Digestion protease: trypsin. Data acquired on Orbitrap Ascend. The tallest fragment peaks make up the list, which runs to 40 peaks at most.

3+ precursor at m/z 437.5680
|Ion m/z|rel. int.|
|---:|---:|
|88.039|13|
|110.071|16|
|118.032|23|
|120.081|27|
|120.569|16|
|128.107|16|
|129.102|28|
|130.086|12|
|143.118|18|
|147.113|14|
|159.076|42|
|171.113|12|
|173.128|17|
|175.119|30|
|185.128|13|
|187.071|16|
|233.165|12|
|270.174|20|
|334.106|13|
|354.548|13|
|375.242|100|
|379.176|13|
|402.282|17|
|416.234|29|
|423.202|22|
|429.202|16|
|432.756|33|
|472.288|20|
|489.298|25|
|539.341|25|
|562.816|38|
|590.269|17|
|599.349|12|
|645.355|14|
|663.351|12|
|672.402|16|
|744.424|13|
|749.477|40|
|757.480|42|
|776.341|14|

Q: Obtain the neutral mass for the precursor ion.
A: 1309.682 Da, calculated as (m/z − 1.00728) × 3.

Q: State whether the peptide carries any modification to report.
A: Yes. The peptide carries the following: oxidation on M3.

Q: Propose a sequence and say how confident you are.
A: {"DAM(ox)IDPLHVKR": 0.99}

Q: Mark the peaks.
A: 375.24 (y6^2); 159.08 (a2); 749.48 (y6); 562.82 (y9^2); 432.76 (y7^2); 175.12 (y1); 416.23 (precursor-64^3); 489.30 (y8^2); 539.34 (y4); 270.17 (y4^2); 402.28 (y3); 187.07 (b2); 110.07 (immonium H); 334.11 (b3); 88.04 (a1)

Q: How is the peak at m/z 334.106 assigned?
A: The ion at m/z 334.106 is b3, corresponding to the first 3 residues (DAM), charge 1+.

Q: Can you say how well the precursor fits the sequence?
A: The calculated m/z comes out at 437.5677, for an error of +0.7 ppm.

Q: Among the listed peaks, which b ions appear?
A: b2 and b3.